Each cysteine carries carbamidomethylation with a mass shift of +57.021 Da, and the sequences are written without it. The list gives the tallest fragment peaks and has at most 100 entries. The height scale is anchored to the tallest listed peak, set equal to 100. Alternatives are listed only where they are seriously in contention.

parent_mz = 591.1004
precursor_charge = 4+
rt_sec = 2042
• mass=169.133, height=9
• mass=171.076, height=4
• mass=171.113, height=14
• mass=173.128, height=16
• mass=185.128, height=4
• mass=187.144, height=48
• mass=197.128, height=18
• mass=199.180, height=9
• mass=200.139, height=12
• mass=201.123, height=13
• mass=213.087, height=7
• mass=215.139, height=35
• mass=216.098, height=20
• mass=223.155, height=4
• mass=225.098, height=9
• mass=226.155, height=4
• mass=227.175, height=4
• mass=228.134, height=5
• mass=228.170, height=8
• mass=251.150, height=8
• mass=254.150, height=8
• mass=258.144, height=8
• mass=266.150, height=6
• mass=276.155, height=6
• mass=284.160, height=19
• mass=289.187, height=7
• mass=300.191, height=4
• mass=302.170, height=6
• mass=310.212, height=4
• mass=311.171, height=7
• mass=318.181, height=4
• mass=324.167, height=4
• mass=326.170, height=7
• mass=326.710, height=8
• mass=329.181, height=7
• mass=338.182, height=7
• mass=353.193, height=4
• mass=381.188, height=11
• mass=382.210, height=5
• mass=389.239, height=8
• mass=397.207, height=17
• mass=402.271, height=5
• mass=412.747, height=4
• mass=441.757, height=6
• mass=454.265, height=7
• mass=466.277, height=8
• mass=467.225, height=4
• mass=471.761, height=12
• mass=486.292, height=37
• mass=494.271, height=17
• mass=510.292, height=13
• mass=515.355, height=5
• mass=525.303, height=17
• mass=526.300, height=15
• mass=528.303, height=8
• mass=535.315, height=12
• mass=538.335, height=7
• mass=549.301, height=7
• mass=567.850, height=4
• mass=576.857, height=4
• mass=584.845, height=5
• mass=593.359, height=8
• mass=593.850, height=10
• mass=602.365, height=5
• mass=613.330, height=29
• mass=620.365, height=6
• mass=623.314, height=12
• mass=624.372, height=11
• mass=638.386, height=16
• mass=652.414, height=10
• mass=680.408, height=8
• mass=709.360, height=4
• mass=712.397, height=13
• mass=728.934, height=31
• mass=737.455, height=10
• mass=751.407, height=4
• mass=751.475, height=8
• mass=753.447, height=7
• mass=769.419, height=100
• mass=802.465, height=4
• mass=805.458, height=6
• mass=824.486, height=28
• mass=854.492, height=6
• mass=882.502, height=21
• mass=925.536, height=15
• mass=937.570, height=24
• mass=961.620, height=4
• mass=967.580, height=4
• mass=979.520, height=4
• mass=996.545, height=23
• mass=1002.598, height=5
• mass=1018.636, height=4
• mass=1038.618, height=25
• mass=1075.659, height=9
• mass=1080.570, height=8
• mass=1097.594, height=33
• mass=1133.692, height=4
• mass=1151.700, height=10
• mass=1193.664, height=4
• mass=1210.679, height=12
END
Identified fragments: int SI-CO 173.128 | int IA 185.128 | a2 187.144 | b2-H2O 197.128 | int II-CO 199.180 | int NI-CO 200.139 | int SI 201.123 | int PD 213.087 | b2 215.139 | int TN 216.098 | int HI-CO 223.155 | int SH 225.098 | int KP 226.155 | int II 227.175 | int NI 228.134 | int VK 228.170 | int HI 251.150 | y2-H2O 258.144 | y2 276.155 | b3-H2O 284.160 | int SIV 300.191 | b3 302.170 | int ITN-H2O 311.171 | int VSH 324.167 | int PDI 326.170 | int ITN 329.181 | int SHI 338.182 | int GVSH 381.188 | y3 389.239 | int PDIA 397.207 | y8 2+ 441.757 | int KPDI 454.265 | int SHIE 467.225 | int PDIAI 510.292 | y4 526.300 | y10 2+ 549.301 | y5 613.330 | y6 712.397 | y7-H2O 751.407 | y7 769.419 | b8 854.492 | y8 882.502 | b9 967.580 | y9-NH3 979.520 | y9 996.545 | b10 1038.618 | y10-NH3 1080.570 | y10 1097.594 | b11-H2O 1133.692 | b11 1151.700 | y11 1210.679
First choice: LTSIVKPDIAIITNIGVSHIEK (very strong, 99%)
Modified residues: none
Chemical formula: C107H185N27O32
Mass error: +1.9 ppm
Matched intensity: 59%
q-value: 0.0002
Protein match: UDP-N-acetylmuramoyl-tripeptide--D-alanyl-D-alanine ligase (murF, A3DE30)
Taxon: Acetivibrio thermocellus
Order not shown by the fragments: L1-T2, I4-D8, E21-K22
Likely interfering peptide: AVFPGVQGGPLVHIIAAK [z=3] - b2 171.113 | y3 289.187 | b3 318.181 | y4 402.271 | y5 515.355 | y6 652.414 | y9 961.620 | y10 1018.636 | y11 1075.659

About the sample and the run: Conditions of this sample: organism: SEM1b microbial consortium (Ruminiclostridium thermocellum, Coprothermobacter proteolyticus, Methanothermobacter thermautotrophicus and others); material: cells from culture; medium: spruce cellulose medium; time: 13 h. Peptides were produced with trypsin as the protease. Instrument: Q Exactive (fragmentation by HCD).